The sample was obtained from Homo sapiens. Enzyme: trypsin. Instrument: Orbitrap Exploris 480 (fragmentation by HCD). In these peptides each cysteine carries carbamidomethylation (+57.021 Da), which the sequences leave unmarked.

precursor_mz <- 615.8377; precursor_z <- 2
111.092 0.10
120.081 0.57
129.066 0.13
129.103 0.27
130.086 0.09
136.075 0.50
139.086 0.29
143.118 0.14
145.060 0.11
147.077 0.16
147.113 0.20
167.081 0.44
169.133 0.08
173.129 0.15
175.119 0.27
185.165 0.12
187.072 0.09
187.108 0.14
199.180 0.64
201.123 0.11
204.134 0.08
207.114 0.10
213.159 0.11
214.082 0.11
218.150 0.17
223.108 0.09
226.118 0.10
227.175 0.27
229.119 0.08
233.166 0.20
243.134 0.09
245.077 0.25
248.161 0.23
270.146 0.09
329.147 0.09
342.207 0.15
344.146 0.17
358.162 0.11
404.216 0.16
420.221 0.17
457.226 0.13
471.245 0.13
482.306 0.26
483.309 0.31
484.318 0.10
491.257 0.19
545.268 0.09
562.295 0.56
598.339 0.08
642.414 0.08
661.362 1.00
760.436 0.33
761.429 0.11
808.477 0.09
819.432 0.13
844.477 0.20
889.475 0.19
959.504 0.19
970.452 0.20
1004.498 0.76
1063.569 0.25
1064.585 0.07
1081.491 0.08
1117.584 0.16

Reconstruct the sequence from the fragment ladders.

The precursor appears at m/z 615.8377 with charge 2+; its neutral mass is 1229.661 Da.

y-ion series, C-terminus onward, starting at 19.018 (water plus a proton):
y1 175.119: +156.101 = R
y ion 420.221: +245.102 = a mass that would fit M + N
y ion 491.257: +71.036 = A
y ion 562.295: +71.038 = A
y ion 661.362: +99.067 = V
y ion 760.436: +99.074 = V
y ion 889.475: +129.039 = E
y ion 1004.498: +115.023 = D
y ion 1117.584: +113.086 = L/I
Beyond the last y ion, up to the whole peptide (MH+): 113.08 = L/I

b series | from N-terminus | start H+ (1.007):
b2 227.175: +226.168 = a mass that would fit L/I + L/I
b3 342.207: +115.032 = D
b4 471.245: +129.038 = E

What the steps support is LLDEVVAA<gap 245.102>R; they leave the rest open. Leu and Ile weigh the same, so both are written L.

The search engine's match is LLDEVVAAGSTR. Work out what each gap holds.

GST accounts for the 245.102 gap (calc. 245.101).
Whole peptide: calculated 1229.662 Da, measured 1229.661.

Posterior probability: 99%
Marked peaks:
y1 175.119
a2 199.180
b2 227.175
b3 342.207
internal DEV 344.146
internal LDE 358.162
y4 420.221
internal LDEV 457.226
b4 471.245
y5 491.257
y6-NH3 545.268
y6 562.295
y7 661.362
y8 760.436
y9 889.475
y10 1004.498
y11 1117.584